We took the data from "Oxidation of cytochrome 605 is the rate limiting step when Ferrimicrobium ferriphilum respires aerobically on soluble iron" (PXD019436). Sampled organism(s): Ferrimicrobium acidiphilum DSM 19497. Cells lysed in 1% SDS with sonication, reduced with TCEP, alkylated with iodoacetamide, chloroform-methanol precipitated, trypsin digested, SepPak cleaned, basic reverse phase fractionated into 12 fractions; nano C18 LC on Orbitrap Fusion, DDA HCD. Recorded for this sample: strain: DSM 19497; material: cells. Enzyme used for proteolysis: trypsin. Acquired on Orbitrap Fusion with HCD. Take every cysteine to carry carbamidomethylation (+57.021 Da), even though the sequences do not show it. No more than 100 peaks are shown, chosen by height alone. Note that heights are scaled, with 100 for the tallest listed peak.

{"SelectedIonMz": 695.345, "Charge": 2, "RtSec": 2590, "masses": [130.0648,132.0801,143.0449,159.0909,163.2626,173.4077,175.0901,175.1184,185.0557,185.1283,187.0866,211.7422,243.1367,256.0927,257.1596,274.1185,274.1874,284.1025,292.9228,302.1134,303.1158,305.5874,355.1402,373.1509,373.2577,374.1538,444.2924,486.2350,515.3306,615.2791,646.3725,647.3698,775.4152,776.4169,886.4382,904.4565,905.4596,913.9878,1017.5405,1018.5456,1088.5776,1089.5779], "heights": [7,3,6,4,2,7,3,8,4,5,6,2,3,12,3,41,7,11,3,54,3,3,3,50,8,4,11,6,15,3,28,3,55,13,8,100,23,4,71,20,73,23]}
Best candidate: DWALEEMAAVVR
How sure: very strong
Mods: none | Formula: C61H96N16O19S | Calculated mass: 1388.6758 Da | Intensity explained: 91% | Bond coverage: 10 of 11 | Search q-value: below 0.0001 | Neutral mass: 1388.675 Da
Identified fragments:
- 159.09: immonium W
- 175.12: y1+
- 185.13: internal AL
- 257.16: y2-NH3+
- 274.12: a2+
- 274.19: y2+
- 284.10: b2-H2O+
- 302.11: b2+
- 303.12: b2+ 13C
- 355.14: b3-H2O+
- 373.15: b3+
- 373.26: y3+
- 374.15: b3+ 13C
- 444.29: y4+
- 486.24: b4+
- 515.33: y5+
- 615.28: b5+
- 646.37: y6+
- 647.37: y6+ 13C
- 775.42: y7+
- 776.42: y7+ 13C
- 886.44: y8-H2O+
- 904.46: y8+
- 905.46: y8+ 13C
- 1017.54: y9+
- 1018.55: y9+ 13C
- 1088.58: y10+
- 1089.58: y10+ 13C